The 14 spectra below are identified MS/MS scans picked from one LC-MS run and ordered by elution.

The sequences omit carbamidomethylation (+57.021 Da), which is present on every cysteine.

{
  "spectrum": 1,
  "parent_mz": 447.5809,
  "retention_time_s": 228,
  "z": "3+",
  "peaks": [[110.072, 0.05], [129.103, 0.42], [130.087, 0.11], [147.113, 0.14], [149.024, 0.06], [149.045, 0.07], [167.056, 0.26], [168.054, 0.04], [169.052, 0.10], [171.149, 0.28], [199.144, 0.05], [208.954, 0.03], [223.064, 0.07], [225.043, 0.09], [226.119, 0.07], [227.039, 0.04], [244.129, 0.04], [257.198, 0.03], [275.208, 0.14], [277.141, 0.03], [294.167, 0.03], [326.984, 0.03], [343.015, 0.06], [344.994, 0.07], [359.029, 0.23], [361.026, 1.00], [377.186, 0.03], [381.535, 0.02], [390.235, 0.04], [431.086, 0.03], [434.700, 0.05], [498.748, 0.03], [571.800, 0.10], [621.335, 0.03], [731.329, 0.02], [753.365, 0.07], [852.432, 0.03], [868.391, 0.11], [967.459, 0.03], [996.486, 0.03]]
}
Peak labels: 110.07: H immonium | 129.10: y1-H2O+ | 130.09: y1-NH3+ | 147.11: y1+ | 171.15: a2+ | 199.14: b2+ | 244.13: y4-H2O++ | 257.20: y2-H2O+ | 275.21: y2+ | 381.54: y10+++ | 390.24: y3+ | 571.80: y10++ | 621.34: y11++
Call: VVHRTATADDKK (probable)
Elemental formula: C56H97N19O19

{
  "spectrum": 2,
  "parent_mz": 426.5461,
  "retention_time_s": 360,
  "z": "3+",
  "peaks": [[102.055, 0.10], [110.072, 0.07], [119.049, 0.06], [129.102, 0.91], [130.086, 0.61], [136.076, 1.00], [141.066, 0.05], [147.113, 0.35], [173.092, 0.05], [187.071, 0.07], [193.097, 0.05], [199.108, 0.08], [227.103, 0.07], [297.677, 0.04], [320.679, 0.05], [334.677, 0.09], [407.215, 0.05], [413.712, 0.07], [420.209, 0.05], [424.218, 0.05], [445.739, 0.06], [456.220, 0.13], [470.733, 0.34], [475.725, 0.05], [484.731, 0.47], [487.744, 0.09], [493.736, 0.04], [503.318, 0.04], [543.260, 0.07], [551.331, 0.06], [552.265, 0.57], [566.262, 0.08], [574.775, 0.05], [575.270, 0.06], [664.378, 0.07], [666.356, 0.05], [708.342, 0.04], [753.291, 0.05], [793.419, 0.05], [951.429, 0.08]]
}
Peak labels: 102.06: a1+ | 129.10: y1-H2O+ | 130.09: y1-NH3+ | 136.08: Y immonium | 147.11: y1+ | 187.07: int(EG) | 199.11: int(PE-CO) | 227.10: int(PE) | 334.68: b5++ | 424.22: y4+ | 456.22: b8++ | 475.73: b9-H2O++ | 484.73: b9++ | 566.26: b10++ | 708.34: b6-NH3+ | 951.43: b9-NH3+
Call: ERRPEGEGGYK (secure)
Elemental formula: C53H84N18O19
Protein match: Cadherin-related family member 5 (Cdhr5, Q8VHF2)

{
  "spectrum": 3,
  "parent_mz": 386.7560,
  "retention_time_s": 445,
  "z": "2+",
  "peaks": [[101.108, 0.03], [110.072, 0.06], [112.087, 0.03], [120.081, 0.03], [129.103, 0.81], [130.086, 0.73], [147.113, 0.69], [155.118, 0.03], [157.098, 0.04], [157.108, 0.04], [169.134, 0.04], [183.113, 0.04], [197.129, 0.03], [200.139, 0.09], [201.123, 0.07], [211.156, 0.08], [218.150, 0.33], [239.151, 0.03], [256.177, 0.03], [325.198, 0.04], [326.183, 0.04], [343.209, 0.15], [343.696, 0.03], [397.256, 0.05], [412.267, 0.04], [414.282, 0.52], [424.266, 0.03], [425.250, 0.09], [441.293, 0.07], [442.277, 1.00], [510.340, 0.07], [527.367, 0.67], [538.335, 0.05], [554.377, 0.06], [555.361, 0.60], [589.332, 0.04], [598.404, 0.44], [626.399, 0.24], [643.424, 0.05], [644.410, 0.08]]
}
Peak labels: 101.11: K immonium | 112.09: R-NH3 immonium | 129.10: y1-H2O+ | 130.09: y1-NH3+ | 147.11: y1+ | 200.14: y2-H2O+ | 201.12: y2-NH3+ | 218.15: y2+ | 239.15: b2-NH3+ | 256.18: b2+ | 325.20: b3-H2O+ | 326.18: b3-NH3+ | 343.21: b3+ | 414.28: a4+ | 424.27: b4-H2O+ | 425.25: b4-NH3+ | 442.28: b4+ | 527.37: a5+ | 538.34: b5-NH3+ | 555.36: b5+ | 598.40: a6+ | 626.40: b6+
Call: RVSVIAK (secure)
Elemental formula: C34H65N11O9
Protein match: Triokinase/FMN cyclase (Tkfc, Q8VC30)

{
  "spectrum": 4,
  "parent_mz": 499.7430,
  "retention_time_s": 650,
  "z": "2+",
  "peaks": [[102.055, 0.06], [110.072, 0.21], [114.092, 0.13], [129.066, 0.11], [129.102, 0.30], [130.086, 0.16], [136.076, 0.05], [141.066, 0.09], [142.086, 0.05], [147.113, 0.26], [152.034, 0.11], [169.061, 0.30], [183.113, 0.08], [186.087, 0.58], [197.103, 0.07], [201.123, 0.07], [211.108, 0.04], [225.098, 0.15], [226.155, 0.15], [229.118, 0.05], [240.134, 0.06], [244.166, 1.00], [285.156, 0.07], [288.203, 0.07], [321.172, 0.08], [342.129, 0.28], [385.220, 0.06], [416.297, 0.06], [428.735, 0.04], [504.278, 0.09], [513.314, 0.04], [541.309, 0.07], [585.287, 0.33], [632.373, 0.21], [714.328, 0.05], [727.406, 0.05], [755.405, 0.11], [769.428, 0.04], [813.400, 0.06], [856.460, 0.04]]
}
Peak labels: 102.06: E immonium | 129.10: y1-H2O+ | 130.09: y1-NH3+ | 147.11: y1+ | 169.06: b2-NH3+ | 186.09: b2+ | 201.12: int(VE-CO) | 211.11: int(VE-H2O) | 226.16: y2-H2O+ | 229.12: int(VE) | 244.17: y2+ | 285.16: b3+ | 342.13: int(PED) | 585.29: y5+ | 714.33: y6+ | 813.40: y7+
Call: GQVEPEDPK (secure)
Elemental formula: C42H67N11O17
Protein match: Opioid growth factor receptor (Ogfr, Q99PG2)

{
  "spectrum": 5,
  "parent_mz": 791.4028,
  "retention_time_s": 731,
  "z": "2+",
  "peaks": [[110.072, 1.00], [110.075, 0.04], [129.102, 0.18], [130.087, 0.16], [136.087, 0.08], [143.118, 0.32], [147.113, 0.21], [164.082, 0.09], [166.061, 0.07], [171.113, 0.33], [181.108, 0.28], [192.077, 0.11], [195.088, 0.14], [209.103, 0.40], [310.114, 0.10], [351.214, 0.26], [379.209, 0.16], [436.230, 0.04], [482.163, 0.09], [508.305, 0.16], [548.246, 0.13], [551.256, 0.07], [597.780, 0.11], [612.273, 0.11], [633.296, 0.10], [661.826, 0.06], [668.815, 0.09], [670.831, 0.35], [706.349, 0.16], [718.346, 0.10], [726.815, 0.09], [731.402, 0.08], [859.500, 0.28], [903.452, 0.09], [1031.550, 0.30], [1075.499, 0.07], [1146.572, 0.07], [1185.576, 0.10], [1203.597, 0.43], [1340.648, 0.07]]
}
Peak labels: 110.07: H immonium | 129.10: y1-H2O+ | 130.09: y1-NH3+ | 143.12: a2+ | 147.11: y1+ | 171.11: b2+ | 181.11: int(AH-CO) | 195.09: int(HG) | 209.10: int(AH) | 310.11: int(HGD) | 351.21: a4+ | 379.21: b4+ | 436.23: b5+ | 551.26: b6+ | 612.27: b12++ | 661.83: y12-H2O++ | 668.82: b13++ | 670.83: y12++ | 706.35: y13++ | 718.35: b14++ | 859.50: y7+ | 1031.55: y9+ | 1146.57: y10+ | 1185.58: y11-H2O+ | 1203.60: y11+ | 1340.65: y12+
Call: AVAHGDGDTQRDLVK (secure)
Elemental formula: C65H108N22O24
Protein match: Fatty acid synthase (Fasn, P19096)

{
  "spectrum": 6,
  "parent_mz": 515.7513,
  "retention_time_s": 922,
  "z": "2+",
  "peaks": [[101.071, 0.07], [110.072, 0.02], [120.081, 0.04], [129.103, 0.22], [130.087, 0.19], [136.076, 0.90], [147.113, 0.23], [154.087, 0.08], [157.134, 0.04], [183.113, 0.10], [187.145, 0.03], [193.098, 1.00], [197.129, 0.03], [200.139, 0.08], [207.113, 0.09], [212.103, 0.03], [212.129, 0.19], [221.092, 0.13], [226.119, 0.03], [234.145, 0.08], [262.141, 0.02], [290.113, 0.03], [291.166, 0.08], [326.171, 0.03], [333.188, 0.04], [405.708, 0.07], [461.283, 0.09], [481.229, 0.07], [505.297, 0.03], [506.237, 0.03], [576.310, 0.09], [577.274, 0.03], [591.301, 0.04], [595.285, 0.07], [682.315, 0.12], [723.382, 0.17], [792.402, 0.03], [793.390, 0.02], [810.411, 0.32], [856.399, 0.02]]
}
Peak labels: 120.08: F immonium | 129.10: y1-H2O+ | 130.09: y1-NH3+ | 136.08: Y immonium | 147.11: y1+ | 193.10: a2+ | 221.09: b2+ | 234.15: y2+ | 290.11: b3-H2O+ | 405.71: y7++ | 461.28: y4+ | 506.24: int(SFDR) | 576.31: y5+ | 723.38: y6+ | 792.40: y7-H2O+ | 793.39: y7-NH3+ | 810.41: y7+
Call: GYSFDRASK (secure)
Elemental formula: C45H67N13O15

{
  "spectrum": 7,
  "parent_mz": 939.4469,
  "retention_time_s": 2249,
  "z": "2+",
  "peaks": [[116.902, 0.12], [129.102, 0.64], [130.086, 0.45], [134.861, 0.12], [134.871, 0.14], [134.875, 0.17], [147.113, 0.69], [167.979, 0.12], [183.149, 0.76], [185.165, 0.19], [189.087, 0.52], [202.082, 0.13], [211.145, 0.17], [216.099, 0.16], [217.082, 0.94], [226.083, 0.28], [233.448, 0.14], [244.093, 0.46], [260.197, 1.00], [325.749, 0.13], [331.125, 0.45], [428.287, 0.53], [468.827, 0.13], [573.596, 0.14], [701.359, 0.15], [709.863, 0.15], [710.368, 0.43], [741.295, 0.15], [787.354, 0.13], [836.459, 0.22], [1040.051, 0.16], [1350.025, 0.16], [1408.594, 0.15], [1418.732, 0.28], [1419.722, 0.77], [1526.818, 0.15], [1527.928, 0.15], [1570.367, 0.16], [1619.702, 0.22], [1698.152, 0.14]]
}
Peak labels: 129.10: y1-H2O+ | 130.09: y1-NH3+ | 147.11: y1+ | 189.09: a2+ | 217.08: b2+ | 260.20: y2+ | 331.13: b3+ | 701.36: y12-NH3++ | 709.86: y12++ | 836.46: y7+ | 1418.73: y12+
Call: SENEPIENEAARYDLK (probable)
Elemental formula: C79H124N22O31
Protein match: Succinate--CoA ligase [GDP-forming] subunit beta, mitochondrial (Suclg2, Q9Z2I8)

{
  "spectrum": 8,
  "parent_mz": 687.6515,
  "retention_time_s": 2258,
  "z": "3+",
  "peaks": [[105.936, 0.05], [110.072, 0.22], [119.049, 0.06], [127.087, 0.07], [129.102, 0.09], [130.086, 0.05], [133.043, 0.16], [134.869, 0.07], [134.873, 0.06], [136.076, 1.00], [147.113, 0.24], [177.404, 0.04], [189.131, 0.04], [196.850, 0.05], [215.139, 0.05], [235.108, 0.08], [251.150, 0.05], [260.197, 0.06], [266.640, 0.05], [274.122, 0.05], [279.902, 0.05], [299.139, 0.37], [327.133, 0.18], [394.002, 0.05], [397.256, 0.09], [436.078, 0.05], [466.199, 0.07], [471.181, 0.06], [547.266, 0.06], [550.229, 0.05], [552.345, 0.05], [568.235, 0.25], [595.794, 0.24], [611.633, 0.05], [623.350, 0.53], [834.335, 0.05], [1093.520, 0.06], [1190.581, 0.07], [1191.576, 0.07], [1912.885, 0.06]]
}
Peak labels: 110.07: H immonium | 129.10: y1-H2O+ | 130.09: y1-NH3+ | 133.04: C(cam) immonium | 136.08: Y immonium | 147.11: y1+ | 235.11: int(YA) | 251.15: int(HL) | 260.20: y2+ | 274.12: int(LC) | 299.14: a2+ | 327.13: b2+ | 397.26: y3+ | 471.18: int(PGNSD) | 547.27: y10++ | 568.24: int(PPGNSD) | 595.79: y11++ | 623.35: y5+ | 1093.52: y10+ | 1190.58: y11+ | 1191.58: y11+ M+1
Call: YYAELCAPPGNSDPEHLK (probable)
Elemental formula: C91H133N23O30S
Protein match: Phosphopentomutase (Pgm2, Q7TSV4)

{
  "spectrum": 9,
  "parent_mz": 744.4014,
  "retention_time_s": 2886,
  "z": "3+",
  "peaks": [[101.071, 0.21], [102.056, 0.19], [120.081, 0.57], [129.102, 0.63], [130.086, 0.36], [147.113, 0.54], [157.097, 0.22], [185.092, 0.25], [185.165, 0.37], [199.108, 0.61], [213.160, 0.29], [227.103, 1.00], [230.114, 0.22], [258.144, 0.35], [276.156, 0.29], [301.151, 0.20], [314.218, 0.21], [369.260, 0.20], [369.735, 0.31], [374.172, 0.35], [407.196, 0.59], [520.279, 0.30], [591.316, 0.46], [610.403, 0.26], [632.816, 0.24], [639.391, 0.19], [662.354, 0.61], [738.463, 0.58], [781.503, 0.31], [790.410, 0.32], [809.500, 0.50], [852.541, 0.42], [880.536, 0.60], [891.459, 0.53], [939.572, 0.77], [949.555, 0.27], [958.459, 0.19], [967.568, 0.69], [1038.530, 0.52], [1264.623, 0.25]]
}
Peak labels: 101.07: Q immonium | 102.06: E immonium | 120.08: F immonium | 129.10: y1-H2O+ | 130.09: y1-NH3+ | 147.11: y1+ | 157.10: int(SP-CO) | 185.09: int(SP) | 185.17: a2+ | 199.11: int(PE-CO) | 213.16: b2+ | 227.10: int(PE) | 230.11: int(TQ) | 258.14: y2-H2O+ | 276.16: y2+ | 301.15: int(TQA) | 369.26: b3+ | 369.74: b6++ | 374.17: int(PEF) | 407.20: y3+ | 520.28: y4+ | 591.32: y5+ | 610.40: b5+ | 632.82: y11++ | 662.35: y6+ | 738.46: b6+ | 781.50: a7+ | 790.41: y7+ | 809.50: b7+ | 852.54: a8+ | 880.54: b8+ | 891.46: y8+ | 939.57: a9+ | 949.56: b9-H2O+ | 967.57: b9+ | 1038.53: y9+ | 1264.62: y11+
Call: VIRQLQAASPEFTQAAIMEK (secure)
Elemental formula: C98H163N27O30S
Protein match: Aromatic-L-amino-acid decarboxylase (Ddc, O88533)

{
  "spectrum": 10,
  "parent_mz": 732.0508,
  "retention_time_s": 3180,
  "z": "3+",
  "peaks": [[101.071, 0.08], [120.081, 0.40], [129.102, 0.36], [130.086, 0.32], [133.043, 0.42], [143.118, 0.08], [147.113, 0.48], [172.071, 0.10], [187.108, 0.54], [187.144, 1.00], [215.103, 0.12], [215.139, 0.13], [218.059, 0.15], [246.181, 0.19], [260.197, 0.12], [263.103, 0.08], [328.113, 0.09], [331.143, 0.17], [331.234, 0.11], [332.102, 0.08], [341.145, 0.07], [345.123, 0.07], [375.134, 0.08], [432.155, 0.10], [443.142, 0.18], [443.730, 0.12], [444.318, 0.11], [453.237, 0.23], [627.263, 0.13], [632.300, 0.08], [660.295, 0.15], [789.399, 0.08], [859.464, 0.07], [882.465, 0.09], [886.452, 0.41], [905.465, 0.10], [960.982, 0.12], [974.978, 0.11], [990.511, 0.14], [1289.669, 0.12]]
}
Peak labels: 120.08: F immonium | 129.10: y1-H2O+ | 130.09: y1-NH3+ | 147.11: y1+ | 187.14: a2+ | 215.14: b2+ | 246.18: y2+ | 453.24: y8++ | 882.47: y15++ | 905.47: y8+ | 974.98: b17++ | 990.51: y17++ | 1289.67: b11+
Call: TITDLFLRDVDTRGESEVK (probable)
Elemental formula: C94H156N26O34
Protein match: Apoptosis facilitator Bcl-2-like protein 14 (Bcl2l14, Q9CPT0)
Further peaks fit a co-eluting peptide: DVCGLCGNFNGNPDDDLALK (3+, m/z 731.99): 215.10: b2+ | 260.20: y2+ | 331.23: y3+ | 375.13: b3+ | 432.16: b4+ | 444.32: y4+ | 789.40: y7+ | 886.45: y8+

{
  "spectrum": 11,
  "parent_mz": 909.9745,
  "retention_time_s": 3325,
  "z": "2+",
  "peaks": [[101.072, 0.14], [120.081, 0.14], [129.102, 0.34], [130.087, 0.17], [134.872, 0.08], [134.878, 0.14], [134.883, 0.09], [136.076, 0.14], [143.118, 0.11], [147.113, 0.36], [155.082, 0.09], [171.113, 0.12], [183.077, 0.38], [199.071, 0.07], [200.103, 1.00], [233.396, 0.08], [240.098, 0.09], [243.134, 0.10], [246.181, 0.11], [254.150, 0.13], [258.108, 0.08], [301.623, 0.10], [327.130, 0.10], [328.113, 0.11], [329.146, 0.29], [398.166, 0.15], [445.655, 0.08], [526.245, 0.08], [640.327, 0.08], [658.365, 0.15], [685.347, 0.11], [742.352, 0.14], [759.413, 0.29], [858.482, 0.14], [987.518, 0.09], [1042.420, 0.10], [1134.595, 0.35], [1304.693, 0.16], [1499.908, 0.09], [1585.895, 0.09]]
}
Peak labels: 101.07: Q immonium | 120.08: F immonium | 129.10: y1-H2O+ | 130.09: y1-NH3+ | 143.12: int(GI-CO) | 147.11: y1+ | 171.11: int(GI) | 183.08: b2-NH3+ | 200.10: b2+ | 240.10: int(QE-H2O) | 246.18: y2+ | 258.11: int(QE) | 329.15: b3+ | 398.17: b4-H2O+ | 658.37: y5+ | 685.35: b7+ | 759.41: y6+ | 858.48: y7+ | 987.52: y8+ | 1134.60: y9+ | 1304.69: y11+
Call: AQESVGIFEVTHQFVK (secure)
Elemental formula: C83H127N21O25
Protein match: CXXC motif containing zinc binding protein (Czib, Q8BHG2)

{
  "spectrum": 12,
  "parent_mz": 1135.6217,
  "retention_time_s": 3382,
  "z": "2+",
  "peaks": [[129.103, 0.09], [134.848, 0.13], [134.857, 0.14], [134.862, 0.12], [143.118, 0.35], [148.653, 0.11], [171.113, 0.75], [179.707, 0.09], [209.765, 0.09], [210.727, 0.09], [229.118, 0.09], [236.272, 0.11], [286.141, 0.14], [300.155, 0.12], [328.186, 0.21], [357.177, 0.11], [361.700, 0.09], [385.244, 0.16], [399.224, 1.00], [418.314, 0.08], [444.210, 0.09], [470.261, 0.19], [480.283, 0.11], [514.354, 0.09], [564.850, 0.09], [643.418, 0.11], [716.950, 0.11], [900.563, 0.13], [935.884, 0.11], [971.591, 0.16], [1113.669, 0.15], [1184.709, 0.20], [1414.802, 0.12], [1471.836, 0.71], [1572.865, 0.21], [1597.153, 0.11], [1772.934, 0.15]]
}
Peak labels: 129.10: y1-H2O+ | 143.12: a2+ | 171.11: b2+ | 229.12: int(LD) | 286.14: int(DVA) | 300.16: int(VAE) | 328.19: int(VLD) | 399.22: b4+ | 480.28: b5-H2O+ | 643.42: y6+ | 900.56: y9+ | 971.59: y10+ | 1113.67: y12+ | 1184.71: y13+ | 1414.80: y15+ | 1471.84: y16+ | 1572.87: y17+ | 1772.93: y19+
Call: AVLDVAETGTEAAAATGVIGGIRK (probable)
Elemental formula: C97H168N28O34
Protein match: Serine protease inhibitor A3K (Serpina3k, P07759)

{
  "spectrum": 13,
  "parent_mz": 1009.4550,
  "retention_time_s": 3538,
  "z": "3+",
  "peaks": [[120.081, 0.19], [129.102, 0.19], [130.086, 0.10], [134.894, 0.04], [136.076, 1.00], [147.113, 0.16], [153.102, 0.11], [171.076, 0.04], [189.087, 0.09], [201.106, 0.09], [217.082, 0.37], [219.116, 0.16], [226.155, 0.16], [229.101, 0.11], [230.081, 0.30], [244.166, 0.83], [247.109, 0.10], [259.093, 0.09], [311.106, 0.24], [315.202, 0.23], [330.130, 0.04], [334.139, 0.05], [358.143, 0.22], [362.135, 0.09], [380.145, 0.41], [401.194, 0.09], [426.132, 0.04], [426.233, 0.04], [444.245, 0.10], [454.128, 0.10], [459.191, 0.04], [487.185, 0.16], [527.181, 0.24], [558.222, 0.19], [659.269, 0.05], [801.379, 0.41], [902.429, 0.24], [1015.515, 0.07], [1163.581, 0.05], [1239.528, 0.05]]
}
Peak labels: 120.08: F immonium | 129.10: y1-H2O+ | 130.09: y1-NH3+ | 136.08: Y immonium | 147.11: y1+ | 189.09: a2+ | 201.11: int(PM-CO) | 217.08: b2+ | 219.12: int(M(ox)V-CO) | 226.16: y2-H2O+ | 229.10: int(PM) | 244.17: y2+ | 247.11: int(M(ox)V) | 259.09: int(EE) | 311.11: int(YM(ox)) | 315.20: y3+ | 330.13: int(AEE) | 358.14: int(PME) | 362.14: b3-H2O+ | 380.15: b3+ | 401.19: y7++ | 426.13: int(DYM(ox)) | 426.23: y4-H2O+ | 444.25: y4+ | 459.19: int(TPME) | 487.19: int(PMEE) | 527.18: b4+ | 558.22: int(PMEEA) | 801.38: y7+ | 902.43: y8+ | 1015.52: y9+
Call: TDYM(ox)VGSYGPRAEEYEFLTPMEEAPK (probable)
Elemental formula: C134H196N30O46S2
Protein match: Rho GDP-dissociation inhibitor 1 (Arhgdia, Q99PT1)

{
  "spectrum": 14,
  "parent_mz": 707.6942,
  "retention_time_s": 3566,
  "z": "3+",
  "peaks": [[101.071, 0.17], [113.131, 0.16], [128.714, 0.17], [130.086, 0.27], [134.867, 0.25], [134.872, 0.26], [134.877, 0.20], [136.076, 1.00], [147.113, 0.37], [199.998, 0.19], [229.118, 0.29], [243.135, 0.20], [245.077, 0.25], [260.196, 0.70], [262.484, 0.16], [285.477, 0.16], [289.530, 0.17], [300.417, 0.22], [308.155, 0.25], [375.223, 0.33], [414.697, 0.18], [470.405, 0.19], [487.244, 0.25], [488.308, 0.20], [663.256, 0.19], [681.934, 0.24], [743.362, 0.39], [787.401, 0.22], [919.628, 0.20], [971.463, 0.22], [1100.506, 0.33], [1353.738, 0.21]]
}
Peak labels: 101.07: Q immonium | 130.09: y1-NH3+ | 136.08: Y immonium | 147.11: y1+ | 229.12: int(LD) | 243.14: int(EL) | 245.08: int(DE) | 260.20: y2+ | 308.16: b5++ | 375.22: y3+ | 487.24: b4+ | 488.31: y4+ | 743.36: b6+ | 971.46: b8+ | 1100.51: b9+
Call: ARMQQQLDEYQELLDIK (secure)
Elemental formula: C91H149N25O31S
Protein match: Prelamin-A/C (Lmna, P48678)

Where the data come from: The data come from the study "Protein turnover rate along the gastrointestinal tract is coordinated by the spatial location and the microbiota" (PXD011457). Taxon: Mus musculus. Conditions of this sample: treatment: germ-free. enzyme=trypsin. Fragmentation type: HCD.